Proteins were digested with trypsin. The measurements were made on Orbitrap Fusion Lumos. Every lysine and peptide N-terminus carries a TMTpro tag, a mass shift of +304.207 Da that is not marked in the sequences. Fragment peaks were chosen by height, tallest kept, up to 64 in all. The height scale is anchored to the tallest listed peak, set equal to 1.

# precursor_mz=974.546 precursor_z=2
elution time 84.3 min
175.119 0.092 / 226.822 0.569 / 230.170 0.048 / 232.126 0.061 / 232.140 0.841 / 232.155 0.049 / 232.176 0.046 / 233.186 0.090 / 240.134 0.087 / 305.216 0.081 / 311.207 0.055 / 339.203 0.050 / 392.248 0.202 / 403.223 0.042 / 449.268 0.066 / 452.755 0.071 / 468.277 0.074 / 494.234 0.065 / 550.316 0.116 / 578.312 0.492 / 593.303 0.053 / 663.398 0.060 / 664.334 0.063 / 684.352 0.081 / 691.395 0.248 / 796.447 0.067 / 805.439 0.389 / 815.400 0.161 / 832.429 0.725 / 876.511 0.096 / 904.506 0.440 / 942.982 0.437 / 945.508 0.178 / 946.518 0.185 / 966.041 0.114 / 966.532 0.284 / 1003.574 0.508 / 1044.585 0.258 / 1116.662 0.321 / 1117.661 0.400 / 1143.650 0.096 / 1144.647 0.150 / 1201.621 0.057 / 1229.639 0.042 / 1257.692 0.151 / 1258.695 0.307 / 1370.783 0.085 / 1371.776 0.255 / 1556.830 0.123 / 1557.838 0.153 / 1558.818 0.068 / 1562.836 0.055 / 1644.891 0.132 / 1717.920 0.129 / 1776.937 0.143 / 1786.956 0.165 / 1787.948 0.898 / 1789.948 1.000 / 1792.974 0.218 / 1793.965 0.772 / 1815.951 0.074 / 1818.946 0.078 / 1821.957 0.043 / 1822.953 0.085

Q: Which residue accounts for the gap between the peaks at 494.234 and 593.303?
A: Taking the difference yields 99.069, in agreement with valine (V), residue mass 99.068.

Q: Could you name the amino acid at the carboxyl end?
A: R = arginine.

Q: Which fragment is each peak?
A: 175.119 (y1+) | 232.140 (y2+) | 240.134 (PAA internal) | 305.216 (tag ion) | 339.203 (PAAV internal) | 392.248 (b1+) | 449.268 (b2+) | 494.234 (y4+) | 550.316 (a3+) | 578.312 (b3+) | 593.303 (y5+) | 663.398 (a4+) | 664.334 (y6+) | 691.395 (b4+) | 805.439 (b5+) | 815.400 (y8-NH3+) | 832.429 (y8+) | 876.511 (a6+) | 904.506 (b6+) | 945.508 (y9+) | 946.518 (y9+ 13C) | 966.041 (parent-NH3++) | 1003.574 (b7+) | 1044.585 (y10+) | 1116.662 (b8+) | 1117.661 (b8+ 13C) | 1143.650 (y11+) | 1257.692 (y12+) | 1370.783 (y13+) | 1556.830 (y15+) | 1557.838 (y15+ 13C)

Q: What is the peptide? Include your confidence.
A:
- SGEINVVIPAAVFDGR - high, 99%

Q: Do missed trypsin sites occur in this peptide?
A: None present.

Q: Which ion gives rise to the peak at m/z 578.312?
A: m/z 578.312 = b3+; the first 3 residues (SGE), charge 1+.